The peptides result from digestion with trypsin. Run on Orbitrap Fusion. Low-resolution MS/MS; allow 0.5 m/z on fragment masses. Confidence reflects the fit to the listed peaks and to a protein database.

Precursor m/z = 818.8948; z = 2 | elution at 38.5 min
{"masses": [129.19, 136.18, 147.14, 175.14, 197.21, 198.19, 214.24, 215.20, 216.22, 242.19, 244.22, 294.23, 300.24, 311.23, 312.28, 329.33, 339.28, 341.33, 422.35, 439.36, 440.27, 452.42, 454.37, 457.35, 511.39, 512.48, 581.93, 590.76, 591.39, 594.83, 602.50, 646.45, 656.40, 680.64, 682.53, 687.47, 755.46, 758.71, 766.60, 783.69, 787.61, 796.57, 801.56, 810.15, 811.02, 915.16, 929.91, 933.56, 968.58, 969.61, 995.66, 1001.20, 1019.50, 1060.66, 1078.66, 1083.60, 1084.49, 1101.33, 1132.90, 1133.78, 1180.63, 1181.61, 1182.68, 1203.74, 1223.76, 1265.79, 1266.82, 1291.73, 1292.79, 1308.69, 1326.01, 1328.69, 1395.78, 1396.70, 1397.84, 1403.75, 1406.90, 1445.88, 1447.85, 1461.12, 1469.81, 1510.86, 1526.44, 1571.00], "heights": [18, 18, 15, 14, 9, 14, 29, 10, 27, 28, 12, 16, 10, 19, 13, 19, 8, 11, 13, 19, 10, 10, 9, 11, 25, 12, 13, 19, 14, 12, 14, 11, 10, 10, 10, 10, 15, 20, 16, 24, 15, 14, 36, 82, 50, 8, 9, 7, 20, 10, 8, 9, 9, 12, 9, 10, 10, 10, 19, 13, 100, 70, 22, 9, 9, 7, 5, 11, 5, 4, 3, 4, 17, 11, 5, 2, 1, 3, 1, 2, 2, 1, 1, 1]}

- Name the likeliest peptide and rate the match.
  #1 QLSQPDSGSSDIQFK - 0.99

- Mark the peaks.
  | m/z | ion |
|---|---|
| 129.19 | y1-H2O |
| 147.14 | y1 |
| 214.24 | a2 |
| 242.19 | b2 |
| 294.23 | y2 |
| 311.23 | b3-H2O |
| 329.33 | b3 |
| 422.35 | y3 |
| 439.36 | b4-H2O |
| 457.35 | b4 |
| 590.76 | y11^2 |
| 810.15 | precursor-H2O^2 |
| 968.58 | y9 |
| 969.61 | y9 isotope |
| 1083.60 | y10 |
| 1180.63 | y11 |
| 1181.61 | y11 isotope |
| 1308.69 | y12 |
| 1395.78 | y13 |
| 1396.70 | y13 isotope |

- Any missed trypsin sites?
  None were missed.

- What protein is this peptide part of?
  ABC transporter G family member 37 (ABCG37, Q9LFH0), residues 1152 to 1166; number of other genes with the same peptide: 3.